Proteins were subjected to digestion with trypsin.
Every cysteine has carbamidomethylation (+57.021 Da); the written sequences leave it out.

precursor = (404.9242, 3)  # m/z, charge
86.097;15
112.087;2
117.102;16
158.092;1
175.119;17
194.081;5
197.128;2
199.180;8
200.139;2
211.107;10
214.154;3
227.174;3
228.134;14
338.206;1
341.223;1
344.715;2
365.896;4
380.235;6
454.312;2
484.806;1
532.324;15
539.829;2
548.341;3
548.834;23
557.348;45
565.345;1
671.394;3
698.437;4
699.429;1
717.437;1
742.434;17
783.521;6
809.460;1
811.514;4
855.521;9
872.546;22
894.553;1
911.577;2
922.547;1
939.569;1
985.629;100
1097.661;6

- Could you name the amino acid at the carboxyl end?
  Residue: arginine (R).

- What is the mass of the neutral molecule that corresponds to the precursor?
  1211.751 Da, the result of (m/z minus 1.00728) times 3.

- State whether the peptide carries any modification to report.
  No, nothing to report.

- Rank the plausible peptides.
  VQLLARPFIR - confident

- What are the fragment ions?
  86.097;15 imm L/I
112.087;2 imm R-NH3
117.102;16 unassigned
158.092;1 y1-NH3+
175.119;17 y1+
194.081;5 unassigned
197.128;2 unassigned
199.180;8 int LL-CO
200.139;2 a2+
211.107;10 b2-NH3+
214.154;3 unassigned
227.174;3 int LL
228.134;14 b2+
338.206;1 unassigned
341.223;1 unassigned
344.715;2 y5++
365.896;4 unassigned
380.235;6 y6++
454.312;2 int LLAR
484.806;1 y8-NH3++
532.324;15 y4+
539.829;2 unassigned
548.341;3 unassigned
548.834;23 y9-NH3++
557.348;45 y9++
565.345;1 unassigned
671.394;3 y5-NH3+
698.437;4 unassigned
699.429;1 unassigned
717.437;1 unassigned
742.434;17 y6-NH3+
783.521;6 unassigned
809.460;1 unassigned
811.514;4 unassigned
855.521;9 y7-NH3+
872.546;22 y7+
894.553;1 unassigned
911.577;2 unassigned
922.547;1 unassigned
939.569;1 unassigned
985.629;100 y8+
1097.661;6 unassigned

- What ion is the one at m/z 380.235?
  m/z 380.235 corresponds to y6++, i.e. the last 6 residues (ARPFIR), charge 2+.